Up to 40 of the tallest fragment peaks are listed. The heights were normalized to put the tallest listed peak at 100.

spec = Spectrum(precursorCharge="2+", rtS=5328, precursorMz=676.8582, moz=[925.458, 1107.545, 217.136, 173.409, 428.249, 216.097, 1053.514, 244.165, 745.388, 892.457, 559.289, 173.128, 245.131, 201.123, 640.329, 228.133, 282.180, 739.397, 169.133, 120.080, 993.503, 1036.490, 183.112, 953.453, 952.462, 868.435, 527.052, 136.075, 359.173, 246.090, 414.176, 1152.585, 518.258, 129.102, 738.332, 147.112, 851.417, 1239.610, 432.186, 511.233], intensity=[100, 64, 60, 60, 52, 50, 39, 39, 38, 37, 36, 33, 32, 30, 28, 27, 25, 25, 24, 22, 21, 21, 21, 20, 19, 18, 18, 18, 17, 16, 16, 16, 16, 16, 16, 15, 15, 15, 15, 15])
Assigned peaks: 120.080 immonium F, 129.102 y1-H2O, 147.112 y1, 173.128 a2, 183.112 b2-H2O, 201.123 b2, 228.133 int VQ, 282.180 b3-H2O, 428.249 b4, 518.258 y10-H2O^2, 640.329 y6, 739.397 y7, 851.417 y8-NH3, 868.435 y8, 925.458 y9, 1036.490 y10-NH3, 1053.514 y10, 1152.585 y11, 1239.610 y12
Possible peptides:
  LSVQGEVSTFTGK, 0.99
Mods: none; Molecular formula: C59H97N15O21; Theoretical neutral mass: 1351.6983 Da; Mass error: +2.6 ppm; Explained intensity: 46%; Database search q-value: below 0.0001; Organism: Homo sapiens; Precursor neutral mass: 1351.702 Da
Looks chimeric with: IMNTFSVMPSPK [z=2] - 244.165 y2, 245.131 b2, 359.173 b3, 559.289 y5, 745.388 y7, 892.457 y8, 993.503 y9, 1107.545 y10

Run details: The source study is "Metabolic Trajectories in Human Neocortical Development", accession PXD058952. The sample analysed here came from Homo sapiens. Digest: trypsin. Note that the data were acquired on Orbitrap Fusion with HCD fragmentation.